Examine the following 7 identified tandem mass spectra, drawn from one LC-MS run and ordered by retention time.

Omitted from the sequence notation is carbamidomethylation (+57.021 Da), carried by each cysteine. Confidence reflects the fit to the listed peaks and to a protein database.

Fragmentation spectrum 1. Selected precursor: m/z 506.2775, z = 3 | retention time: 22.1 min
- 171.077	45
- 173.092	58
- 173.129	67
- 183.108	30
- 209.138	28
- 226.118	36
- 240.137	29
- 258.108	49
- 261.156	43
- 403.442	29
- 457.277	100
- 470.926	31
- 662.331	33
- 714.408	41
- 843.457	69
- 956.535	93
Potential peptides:
* ATTSSILEEKPVNK: 90%
PTMs: none
Peak assignments:
- 261.156: y2 +NK
- 457.277: y4 +PV
- 714.408: y6 +EK
- 843.457: y7 +E
- 956.535: y8 +L
- 173.092: b2 +AT

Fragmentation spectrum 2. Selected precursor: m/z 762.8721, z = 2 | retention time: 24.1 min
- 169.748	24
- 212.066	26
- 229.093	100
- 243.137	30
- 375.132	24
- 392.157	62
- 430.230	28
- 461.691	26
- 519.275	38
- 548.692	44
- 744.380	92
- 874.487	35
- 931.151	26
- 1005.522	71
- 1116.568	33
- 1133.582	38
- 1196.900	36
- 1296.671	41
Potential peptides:
* NNYQMIIEDEKK: 90%
PTMs: none
Peak assignments:
- 519.275: y4
- 874.487: y7 +IIE
- 1005.522: y8 +M
- 1133.582: y9 +Q
- 1296.671: y10 +Y
- 229.093: b2 +NN
- 392.157: b3 +Y
- 744.380: y6-NH3
- 1116.568: y9-NH3
- 212.066: b2-NH3
- 375.132: b3-NH3

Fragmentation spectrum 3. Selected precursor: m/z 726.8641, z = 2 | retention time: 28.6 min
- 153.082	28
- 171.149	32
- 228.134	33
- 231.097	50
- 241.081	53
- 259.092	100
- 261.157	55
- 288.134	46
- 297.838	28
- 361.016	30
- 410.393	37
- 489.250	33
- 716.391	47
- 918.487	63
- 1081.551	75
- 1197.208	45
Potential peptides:
* EEIYTTNLDINK: 90%
PTMs: none
Peak assignments:
- 261.157: y2 +NK
- 716.391: y6
- 918.487: y8 +TT
- 1081.551: y9 +Y
- 259.092: b2 +EE
- 241.081: b2-H2O
- 231.097: a2
- 228.134: int NL

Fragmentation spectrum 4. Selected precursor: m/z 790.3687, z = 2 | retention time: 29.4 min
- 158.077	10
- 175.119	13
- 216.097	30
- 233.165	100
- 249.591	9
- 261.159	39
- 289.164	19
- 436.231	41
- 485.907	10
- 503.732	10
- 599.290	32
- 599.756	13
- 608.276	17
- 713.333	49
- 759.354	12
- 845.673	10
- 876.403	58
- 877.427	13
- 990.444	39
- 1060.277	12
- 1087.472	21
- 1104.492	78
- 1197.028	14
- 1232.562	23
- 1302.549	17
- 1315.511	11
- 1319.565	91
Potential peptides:
* IFSQNNYNYFNR: 99%
PTMs: none
Peak assignments:
- 175.119: y1 +R
- 289.164: y2 +N
- 436.231: y3 +F
- 599.290: y4 +Y
- 713.333: y5 +N
- 876.403: y6 +Y
- 990.444: y7 +N
- 1104.492: y8 +N
- 1232.562: y9 +Q
- 1319.565: y10 +S
- 261.159: b2 +IF
- 1087.472: y8-NH3
- 1302.549: y10-NH3
- 233.165: a2
- 216.097: int SQ

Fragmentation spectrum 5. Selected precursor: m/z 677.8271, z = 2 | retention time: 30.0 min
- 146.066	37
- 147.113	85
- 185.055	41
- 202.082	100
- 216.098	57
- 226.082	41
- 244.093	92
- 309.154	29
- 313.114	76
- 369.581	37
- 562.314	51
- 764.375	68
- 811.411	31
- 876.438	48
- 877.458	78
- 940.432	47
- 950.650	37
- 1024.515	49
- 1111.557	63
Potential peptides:
* NESFISDLSTNK: 99%
PTMs: none
Peak assignments:
- 147.113: y1 +K
- 562.314: y5
- 764.375: y7 +SD
- 877.458: y8 +I
- 1024.515: y9 +F
- 1111.557: y10 +S
- 244.093: b2 +NE
- 226.082: b2-H2O
- 313.114: b3-H2O
- 216.098: a2

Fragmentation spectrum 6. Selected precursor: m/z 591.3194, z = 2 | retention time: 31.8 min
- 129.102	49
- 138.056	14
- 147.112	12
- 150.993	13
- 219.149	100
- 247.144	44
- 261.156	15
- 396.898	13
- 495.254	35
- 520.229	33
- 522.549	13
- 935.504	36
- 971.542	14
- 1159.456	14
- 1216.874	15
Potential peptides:
* FVVNNISFNK: 90%
PTMs: none
Peak assignments:
- 147.112: y1 +K
- 261.156: y2 +N
- 495.254: y4 +SF
- 935.504: y8
- 247.144: b2 +FV
- 129.102: y1-H2O
- 219.149: a2

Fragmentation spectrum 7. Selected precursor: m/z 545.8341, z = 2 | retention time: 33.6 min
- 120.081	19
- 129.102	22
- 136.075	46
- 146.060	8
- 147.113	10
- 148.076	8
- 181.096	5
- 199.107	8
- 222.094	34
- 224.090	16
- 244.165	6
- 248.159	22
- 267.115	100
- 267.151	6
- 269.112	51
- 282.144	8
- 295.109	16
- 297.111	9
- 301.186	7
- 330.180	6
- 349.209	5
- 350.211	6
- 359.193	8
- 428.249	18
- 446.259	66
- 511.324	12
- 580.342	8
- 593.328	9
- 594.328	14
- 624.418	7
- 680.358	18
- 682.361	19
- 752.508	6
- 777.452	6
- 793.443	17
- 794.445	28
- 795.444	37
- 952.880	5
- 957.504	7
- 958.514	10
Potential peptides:
* (pyro)-QNIKLPLGPK: 90%
PTMs: cyclisation to pyroglutamate on the N-terminus
Peak assignments:
- 147.113: y1 +K
- 244.165: y2 +P
- 301.186: y3 +G
- 511.324: y5 +PL
- 752.508: y7 +KL
- 580.342: b5
- 129.102: y1-H2O

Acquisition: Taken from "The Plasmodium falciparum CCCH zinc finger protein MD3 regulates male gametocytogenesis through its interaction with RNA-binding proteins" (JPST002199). Digestion was done with trypsin. The fragmentation method was HCD.